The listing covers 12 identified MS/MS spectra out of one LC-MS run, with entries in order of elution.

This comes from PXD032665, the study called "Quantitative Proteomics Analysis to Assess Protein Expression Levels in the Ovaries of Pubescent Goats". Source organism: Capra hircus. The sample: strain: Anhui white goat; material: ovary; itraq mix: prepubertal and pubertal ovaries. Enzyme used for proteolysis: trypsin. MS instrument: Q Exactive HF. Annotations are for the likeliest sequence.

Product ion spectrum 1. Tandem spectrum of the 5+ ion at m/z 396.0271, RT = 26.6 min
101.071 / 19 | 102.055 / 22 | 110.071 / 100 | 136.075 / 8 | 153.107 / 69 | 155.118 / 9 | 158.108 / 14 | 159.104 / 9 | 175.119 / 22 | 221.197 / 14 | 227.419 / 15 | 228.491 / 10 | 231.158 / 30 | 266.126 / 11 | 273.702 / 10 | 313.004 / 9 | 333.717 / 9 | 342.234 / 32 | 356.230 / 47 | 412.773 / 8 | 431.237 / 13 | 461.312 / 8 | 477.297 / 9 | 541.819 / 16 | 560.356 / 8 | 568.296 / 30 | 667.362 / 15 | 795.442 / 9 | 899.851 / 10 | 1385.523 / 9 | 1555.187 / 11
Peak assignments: 110.071 is imm(H), 356.230 is b_3^2+, 568.296 is y_4, 231.158 is b_1^2+, 175.119 is y_1, 102.055 is imm(E), 101.071 is imm(Q), 541.819 is b_6^2+, 667.362 is y_5, 431.237 is y_3, 266.126 is internal HQ, 477.297 is b_5^2+, 461.312 is b_1, 412.773 is b_4^2+
First choice: (itraq8)-RIHIEEVQVHQQR - 0.99

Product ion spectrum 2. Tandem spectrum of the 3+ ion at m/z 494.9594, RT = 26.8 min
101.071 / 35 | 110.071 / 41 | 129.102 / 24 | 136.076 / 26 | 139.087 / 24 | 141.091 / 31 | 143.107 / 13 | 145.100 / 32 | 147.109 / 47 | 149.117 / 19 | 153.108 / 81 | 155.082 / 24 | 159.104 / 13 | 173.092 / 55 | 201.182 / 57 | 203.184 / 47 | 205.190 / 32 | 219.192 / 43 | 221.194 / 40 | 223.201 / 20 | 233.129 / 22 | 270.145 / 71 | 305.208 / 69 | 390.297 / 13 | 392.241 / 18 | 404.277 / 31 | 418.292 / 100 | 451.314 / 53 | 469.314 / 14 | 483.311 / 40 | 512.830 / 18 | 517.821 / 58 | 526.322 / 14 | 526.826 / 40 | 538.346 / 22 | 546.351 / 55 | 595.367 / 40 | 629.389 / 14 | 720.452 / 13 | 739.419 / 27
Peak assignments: 418.292 is b_1, 305.208 is cleaved tag, 546.351 is b_2, 451.314 is y_1, 595.367 is y_3, 101.071 is imm(Q), 739.419 is y_5, 538.346 is y_2, 629.389 is b_3-H2O, 390.297 is a_1
First choice: (itraq8)-LQTPGSGSK(itraq8) - 0.99

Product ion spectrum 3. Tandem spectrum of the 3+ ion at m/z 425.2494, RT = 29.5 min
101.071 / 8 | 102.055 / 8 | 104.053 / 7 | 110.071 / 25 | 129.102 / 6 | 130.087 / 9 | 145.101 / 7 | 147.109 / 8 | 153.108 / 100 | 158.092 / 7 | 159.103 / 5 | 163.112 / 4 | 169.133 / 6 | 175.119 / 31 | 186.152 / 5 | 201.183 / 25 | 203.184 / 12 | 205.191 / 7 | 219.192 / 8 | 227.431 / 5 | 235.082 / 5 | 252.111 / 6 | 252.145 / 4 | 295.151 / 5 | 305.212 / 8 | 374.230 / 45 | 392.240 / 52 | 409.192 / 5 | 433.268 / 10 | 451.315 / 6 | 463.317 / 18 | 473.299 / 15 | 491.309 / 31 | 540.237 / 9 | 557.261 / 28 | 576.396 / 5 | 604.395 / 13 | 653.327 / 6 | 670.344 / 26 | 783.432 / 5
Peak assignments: 392.240 is b_1, 175.119 is y_1, 491.309 is b_2, 557.261 is y_4, 670.344 is y_5, 110.071 is imm(H), 463.317 is a_2, 473.299 is b_2-H2O, 604.395 is b_3, 540.237 is y_4-NH3, 305.212 is cleaved tag, 158.092 is y_1-NH3, 104.053 is imm(M), 252.111 is internal NH, 409.192 is y_3-NH3, 295.151 is y_2-NH3, 576.396 is a_3, 783.432 is y_6
First choice: (itraq8)-SVIIMNHR - 0.99

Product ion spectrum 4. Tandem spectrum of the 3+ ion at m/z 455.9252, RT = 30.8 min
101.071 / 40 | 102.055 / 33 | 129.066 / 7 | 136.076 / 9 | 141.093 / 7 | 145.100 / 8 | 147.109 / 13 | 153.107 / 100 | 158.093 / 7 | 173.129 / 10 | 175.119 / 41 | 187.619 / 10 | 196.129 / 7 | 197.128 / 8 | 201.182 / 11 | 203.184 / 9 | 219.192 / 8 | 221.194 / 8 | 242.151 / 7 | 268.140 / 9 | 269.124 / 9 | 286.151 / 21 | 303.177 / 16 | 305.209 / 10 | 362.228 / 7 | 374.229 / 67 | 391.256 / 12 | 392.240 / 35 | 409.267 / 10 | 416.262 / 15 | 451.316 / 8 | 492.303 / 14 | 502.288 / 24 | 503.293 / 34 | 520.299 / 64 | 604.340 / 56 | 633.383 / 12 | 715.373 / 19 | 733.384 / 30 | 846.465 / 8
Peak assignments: 520.299 is b_2, 604.340 is y_5, 175.119 is y_1, 101.071 is imm(Q), 392.240 is b_1, 503.293 is y_4, 102.055 is imm(E), 733.384 is y_6, 502.288 is b_2-H2O, 286.151 is y_2-NH3, 715.373 is y_6-H2O, 303.177 is y_2, 416.262 is y_3, 492.303 is a_2, 633.383 is b_3, 846.465 is y_7, 158.093 is y_1-NH3, 242.151 is internal QL
First choice: (itraq8)-SQLETSLQR - 0.99

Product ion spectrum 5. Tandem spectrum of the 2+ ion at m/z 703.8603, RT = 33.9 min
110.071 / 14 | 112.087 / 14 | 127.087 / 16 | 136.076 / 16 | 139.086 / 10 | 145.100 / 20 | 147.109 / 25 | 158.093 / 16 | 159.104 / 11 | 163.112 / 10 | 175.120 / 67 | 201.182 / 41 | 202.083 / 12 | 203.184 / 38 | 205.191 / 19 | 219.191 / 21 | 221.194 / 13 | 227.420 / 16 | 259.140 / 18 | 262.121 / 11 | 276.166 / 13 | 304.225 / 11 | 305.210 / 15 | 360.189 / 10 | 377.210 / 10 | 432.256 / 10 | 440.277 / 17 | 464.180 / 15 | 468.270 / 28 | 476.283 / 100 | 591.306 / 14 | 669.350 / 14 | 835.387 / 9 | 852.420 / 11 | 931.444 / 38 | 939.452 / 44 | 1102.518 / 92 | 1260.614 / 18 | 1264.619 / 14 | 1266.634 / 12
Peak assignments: 476.283 is y_4, 175.120 is y_1, 939.452 is y_8, 931.444 is b_5, 468.270 is b_1, 259.140 is y_2-NH3, 440.277 is a_1, 158.093 is y_1-NH3, 136.076 is imm(Y), 305.210 is cleaved tag, 464.180 is internal SNFD, 591.306 is y_5, 112.087 is imm(R-NH3), 669.350 is b_3, 276.166 is y_2, 202.083 is internal SN, 852.420 is y_7, 262.121 is internal NF, 377.210 is y_3, 360.189 is y_3-NH3, 835.387 is y_7-NH3
First choice: (itraq8)-YSNFDVTTR - 0.99

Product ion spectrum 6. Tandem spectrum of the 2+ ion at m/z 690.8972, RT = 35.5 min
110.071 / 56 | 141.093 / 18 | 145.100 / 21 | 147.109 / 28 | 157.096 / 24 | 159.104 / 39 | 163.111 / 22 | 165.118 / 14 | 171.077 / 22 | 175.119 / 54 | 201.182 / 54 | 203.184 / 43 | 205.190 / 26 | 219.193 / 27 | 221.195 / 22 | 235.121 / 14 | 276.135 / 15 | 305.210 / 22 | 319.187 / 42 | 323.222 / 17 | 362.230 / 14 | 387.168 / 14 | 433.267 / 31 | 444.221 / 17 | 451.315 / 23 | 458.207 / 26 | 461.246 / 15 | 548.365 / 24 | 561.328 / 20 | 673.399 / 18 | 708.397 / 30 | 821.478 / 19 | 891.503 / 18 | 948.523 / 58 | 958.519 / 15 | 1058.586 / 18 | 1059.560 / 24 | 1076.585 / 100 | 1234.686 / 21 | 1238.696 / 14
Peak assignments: 948.523 is y_9, 175.119 is y_1, 433.267 is b_1, 708.397 is b_4, 305.210 is cleaved tag, 561.328 is b_3, 821.478 is b_5, 673.399 is y_6, 891.503 is y_8, 444.221 is y_4-NH3, 461.246 is y_4, 276.135 is internal GAF
First choice: (itraq8)-QGAFLVNTAR - 0.99

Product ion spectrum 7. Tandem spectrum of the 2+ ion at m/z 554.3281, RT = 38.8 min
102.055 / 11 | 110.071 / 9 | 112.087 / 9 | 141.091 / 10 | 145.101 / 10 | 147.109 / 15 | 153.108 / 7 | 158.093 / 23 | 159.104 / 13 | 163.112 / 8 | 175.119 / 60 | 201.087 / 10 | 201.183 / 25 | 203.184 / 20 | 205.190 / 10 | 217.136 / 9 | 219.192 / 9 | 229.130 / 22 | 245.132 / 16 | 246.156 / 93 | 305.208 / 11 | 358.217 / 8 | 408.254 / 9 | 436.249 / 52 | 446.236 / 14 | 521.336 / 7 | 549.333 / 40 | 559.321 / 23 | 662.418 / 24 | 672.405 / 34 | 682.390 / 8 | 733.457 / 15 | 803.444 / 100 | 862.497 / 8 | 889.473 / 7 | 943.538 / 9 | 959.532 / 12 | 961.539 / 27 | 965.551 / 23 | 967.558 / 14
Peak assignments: 246.156 is y_2, 175.119 is y_1, 436.249 is b_1, 549.333 is b_2, 672.405 is y_6, 662.418 is b_3, 158.093 is y_1-NH3, 559.321 is y_5, 229.130 is y_2-NH3, 733.457 is b_4, 446.236 is y_4, 102.055 is imm(E), 201.087 is internal AE, 408.254 is a_1, 112.087 is imm(R-NH3), 862.497 is b_5, 521.336 is a_2
First choice: (itraq8)-MLLAEAR - 0.99

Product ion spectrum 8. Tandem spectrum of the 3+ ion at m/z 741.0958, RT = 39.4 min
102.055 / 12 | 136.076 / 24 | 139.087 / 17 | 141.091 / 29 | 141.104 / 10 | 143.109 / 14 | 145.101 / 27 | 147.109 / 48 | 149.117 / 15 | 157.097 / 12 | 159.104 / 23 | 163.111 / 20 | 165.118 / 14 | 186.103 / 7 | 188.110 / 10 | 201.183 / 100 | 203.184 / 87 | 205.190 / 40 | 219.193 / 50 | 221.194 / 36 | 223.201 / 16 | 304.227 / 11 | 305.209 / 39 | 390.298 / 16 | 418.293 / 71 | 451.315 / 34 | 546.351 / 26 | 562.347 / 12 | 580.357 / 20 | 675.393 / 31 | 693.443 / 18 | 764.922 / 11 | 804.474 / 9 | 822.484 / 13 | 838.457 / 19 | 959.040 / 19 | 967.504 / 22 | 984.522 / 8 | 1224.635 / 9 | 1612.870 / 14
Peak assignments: 418.293 is b_1, 305.209 is cleaved tag, 451.315 is y_1, 675.393 is b_3, 546.351 is b_2, 136.076 is imm(Y), 967.504 is b_5, 580.357 is y_2, 838.457 is b_4, 693.443 is y_3, 390.298 is a_1, 822.484 is y_4, 102.055 is imm(E), 562.347 is y_2-H2O, 764.922 is b_7^2+, 804.474 is y_4-H2O
First choice: (itraq8)-IQEYEK(itraq8)ELEK(itraq8) - 0.99

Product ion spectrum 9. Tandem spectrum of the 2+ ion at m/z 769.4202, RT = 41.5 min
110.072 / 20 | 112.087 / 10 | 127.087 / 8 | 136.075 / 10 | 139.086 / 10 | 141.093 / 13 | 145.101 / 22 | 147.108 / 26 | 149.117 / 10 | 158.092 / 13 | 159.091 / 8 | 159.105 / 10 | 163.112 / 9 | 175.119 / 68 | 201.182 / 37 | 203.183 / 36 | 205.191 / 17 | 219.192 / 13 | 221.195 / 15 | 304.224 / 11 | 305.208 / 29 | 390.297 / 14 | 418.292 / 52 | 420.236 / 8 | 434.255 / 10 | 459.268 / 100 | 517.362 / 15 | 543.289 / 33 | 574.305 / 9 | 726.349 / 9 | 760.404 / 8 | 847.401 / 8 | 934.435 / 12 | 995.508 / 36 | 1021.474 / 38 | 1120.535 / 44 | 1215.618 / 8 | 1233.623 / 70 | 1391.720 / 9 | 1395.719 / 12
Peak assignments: 459.268 is y_4, 1233.623 is b_9-NH3, 175.119 is y_1, 418.292 is b_1, 1120.535 is y_10, 1021.474 is y_9, 517.362 is b_2, 390.297 is a_1, 158.092 is y_1-NH3, 934.435 is y_8, 112.087 is imm(R-NH3), 574.305 is y_5, 847.401 is y_7, 159.091 is imm(W), 760.404 is parent-H2O^2+
First choice: (itraq8)-IVSSSWDGNLR - 0.90

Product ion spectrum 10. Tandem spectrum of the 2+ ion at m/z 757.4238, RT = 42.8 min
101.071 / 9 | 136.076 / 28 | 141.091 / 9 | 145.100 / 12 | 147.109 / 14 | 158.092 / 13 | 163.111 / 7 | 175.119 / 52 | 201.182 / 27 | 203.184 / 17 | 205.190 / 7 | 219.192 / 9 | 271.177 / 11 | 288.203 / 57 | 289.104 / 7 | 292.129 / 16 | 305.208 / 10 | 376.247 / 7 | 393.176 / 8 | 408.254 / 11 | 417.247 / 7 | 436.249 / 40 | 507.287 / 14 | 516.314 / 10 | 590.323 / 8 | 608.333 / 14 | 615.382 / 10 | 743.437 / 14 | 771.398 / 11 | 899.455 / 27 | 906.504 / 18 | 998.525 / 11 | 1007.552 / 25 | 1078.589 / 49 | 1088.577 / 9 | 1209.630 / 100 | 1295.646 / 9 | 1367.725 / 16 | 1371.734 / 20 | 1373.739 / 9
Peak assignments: 1209.630 is b_8-NH3, 288.203 is y_2, 175.119 is y_1, 1078.589 is y_9, 436.249 is b_1, 136.076 is imm(Y), 899.455 is b_5, 1007.552 is y_8, 906.504 is y_7, 292.129 is internal YQ, 507.287 is b_2, 743.437 is y_6, 608.333 is b_3, 158.092 is y_1-NH3, 771.398 is b_4, 408.254 is a_1, 998.525 is b_6, 271.177 is y_2-NH3, 615.382 is y_5, 516.314 is y_4, 101.071 is imm(Q), 393.176 is internal TYQ, 590.323 is b_3-H2O, 417.247 is y_3
First choice: (itraq8)-MATYQVVELR - 0.90

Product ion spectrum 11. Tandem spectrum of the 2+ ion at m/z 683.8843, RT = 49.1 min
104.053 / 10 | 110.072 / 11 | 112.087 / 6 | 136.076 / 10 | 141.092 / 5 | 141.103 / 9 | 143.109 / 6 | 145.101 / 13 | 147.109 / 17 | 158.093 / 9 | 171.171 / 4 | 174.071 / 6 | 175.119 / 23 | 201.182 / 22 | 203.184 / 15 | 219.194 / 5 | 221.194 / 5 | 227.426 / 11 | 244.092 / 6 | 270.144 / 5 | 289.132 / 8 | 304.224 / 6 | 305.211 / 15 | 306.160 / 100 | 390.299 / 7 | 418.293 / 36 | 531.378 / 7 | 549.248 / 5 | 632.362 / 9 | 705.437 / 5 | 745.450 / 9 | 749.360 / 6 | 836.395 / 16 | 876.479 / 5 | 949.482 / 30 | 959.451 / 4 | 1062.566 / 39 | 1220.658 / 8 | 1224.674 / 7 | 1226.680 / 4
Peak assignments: 306.160 is y_2, 418.293 is b_1, 949.482 is y_8, 175.119 is y_1, 836.395 is y_7, 305.211 is cleaved tag, 104.053 is imm(M), 158.093 is y_1-NH3, 289.132 is y_2-NH3, 531.378 is b_2, 390.299 is a_1, 112.087 is imm(R-NH3), 244.092 is internal QD, 749.360 is y_6, 549.248 is y_4, 705.437 is b_4
First choice: (itraq8)-ILSSIQDMR - 0.99

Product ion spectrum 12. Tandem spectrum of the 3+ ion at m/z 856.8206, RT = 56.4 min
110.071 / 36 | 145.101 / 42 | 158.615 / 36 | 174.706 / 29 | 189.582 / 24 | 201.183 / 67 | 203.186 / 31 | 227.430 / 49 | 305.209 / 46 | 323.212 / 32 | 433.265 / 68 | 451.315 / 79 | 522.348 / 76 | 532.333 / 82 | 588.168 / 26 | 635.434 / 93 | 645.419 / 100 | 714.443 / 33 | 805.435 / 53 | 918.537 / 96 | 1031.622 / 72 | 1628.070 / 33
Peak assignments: 645.419 is b_3, 918.537 is b_5, 635.434 is y_3, 532.333 is b_2, 451.315 is y_1, 522.348 is y_2, 1031.622 is b_6, 433.265 is b_1, 805.435 is b_4, 305.209 is cleaved tag
First choice: (itraq8)-QVIC(cam)LLGDDSSTGIGILAK(itraq8) - 0.90